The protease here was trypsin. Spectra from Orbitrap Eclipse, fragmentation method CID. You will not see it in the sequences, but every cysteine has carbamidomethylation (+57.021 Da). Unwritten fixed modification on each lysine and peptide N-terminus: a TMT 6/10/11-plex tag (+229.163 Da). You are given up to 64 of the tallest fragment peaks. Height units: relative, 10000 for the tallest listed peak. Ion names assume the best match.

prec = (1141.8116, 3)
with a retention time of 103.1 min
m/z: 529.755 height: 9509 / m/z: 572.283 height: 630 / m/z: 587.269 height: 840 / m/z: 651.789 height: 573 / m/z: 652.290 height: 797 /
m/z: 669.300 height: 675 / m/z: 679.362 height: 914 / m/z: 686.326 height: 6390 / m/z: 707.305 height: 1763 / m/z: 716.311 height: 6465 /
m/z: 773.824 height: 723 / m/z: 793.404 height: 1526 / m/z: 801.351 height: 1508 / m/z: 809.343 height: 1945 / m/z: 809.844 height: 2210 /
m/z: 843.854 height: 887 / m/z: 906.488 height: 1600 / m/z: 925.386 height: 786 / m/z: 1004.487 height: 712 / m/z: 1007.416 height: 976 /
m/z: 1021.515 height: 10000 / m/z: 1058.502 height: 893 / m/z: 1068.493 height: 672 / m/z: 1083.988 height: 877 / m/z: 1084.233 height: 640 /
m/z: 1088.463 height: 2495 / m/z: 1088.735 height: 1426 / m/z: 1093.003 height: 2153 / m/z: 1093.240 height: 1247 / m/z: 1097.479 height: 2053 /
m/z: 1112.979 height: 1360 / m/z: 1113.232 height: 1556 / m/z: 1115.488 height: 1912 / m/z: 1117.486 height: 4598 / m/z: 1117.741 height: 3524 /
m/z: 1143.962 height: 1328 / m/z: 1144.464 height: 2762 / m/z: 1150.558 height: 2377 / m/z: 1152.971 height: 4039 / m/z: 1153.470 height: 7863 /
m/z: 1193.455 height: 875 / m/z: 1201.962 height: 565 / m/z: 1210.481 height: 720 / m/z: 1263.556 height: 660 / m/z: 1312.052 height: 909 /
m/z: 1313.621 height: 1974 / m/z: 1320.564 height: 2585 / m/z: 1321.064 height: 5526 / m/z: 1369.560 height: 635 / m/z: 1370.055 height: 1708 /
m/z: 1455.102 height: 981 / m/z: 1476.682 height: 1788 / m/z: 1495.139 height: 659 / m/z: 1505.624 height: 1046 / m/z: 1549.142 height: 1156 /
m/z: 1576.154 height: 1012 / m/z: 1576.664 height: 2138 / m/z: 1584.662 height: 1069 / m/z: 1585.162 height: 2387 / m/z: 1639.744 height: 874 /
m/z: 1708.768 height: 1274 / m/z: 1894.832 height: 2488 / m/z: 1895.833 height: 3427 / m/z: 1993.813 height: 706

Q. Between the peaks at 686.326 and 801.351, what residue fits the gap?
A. The distance between the peaks is 115.025, which fits the residue mass of aspartate (D), 115.027.

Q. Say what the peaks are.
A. 572.28 = y4; 686.33 = y5 +N; 801.35 = y6 +D; 1058.50 = y8 +TR; 529.76 = y8++; 587.27 = y9++ +D; 651.79 = y10++ +E; 716.31 = y11++ +E; 773.82 = y12++ +D; 809.34 = y13++ +A; 1201.96 = y18++; 679.36 = b4; 793.40 = b5 +N; 906.49 = b6 +I; 1021.52 = b7 +D; 1150.56 = b8 +E; 1313.62 = b9 +Y; 1476.68 = b10 +Y; 1639.74 = b11 +Y; 1312.05 = b19++; 1369.56 = b20++ +D; 669.30 = y5-NH3; 707.31 = y11-H2O++; 843.85 = y14-H3PO4++; 925.39 = y15-H3PO4++; 1152.97 = y18-H3PO4++; 1193.46 = y18-NH3++; 1210.48 = y19-H3PO4++; 1004.49 = b7-NH3; 1708.77 = b12-H3PO4; 1894.83 = b14-H3PO4; 1320.56 = b20-H3PO4++; 1576.15 = b24-H3PO4++; 652.29 = y10++ isotope; 809.84 = y13++ isotope; 1153.47 = y18-H3PO4++ isotope; 1321.06 = b20-H3PO4++ isotope; 1370.06 = b20++ isotope; 1576.66 = b24-H3PO4++ isotope; 1895.83 = b14-H3PO4 isotope

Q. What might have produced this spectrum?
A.
1. STFNNIDEYYYS(ph)ADEEDTRDNSFYR: 0.99

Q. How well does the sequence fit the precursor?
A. By calculation the m/z is 1141.8103, which means an error of +1.1 ppm.

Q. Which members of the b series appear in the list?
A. b4, b5, b6, b7, b8, b9, b10, b11, b19 and b20.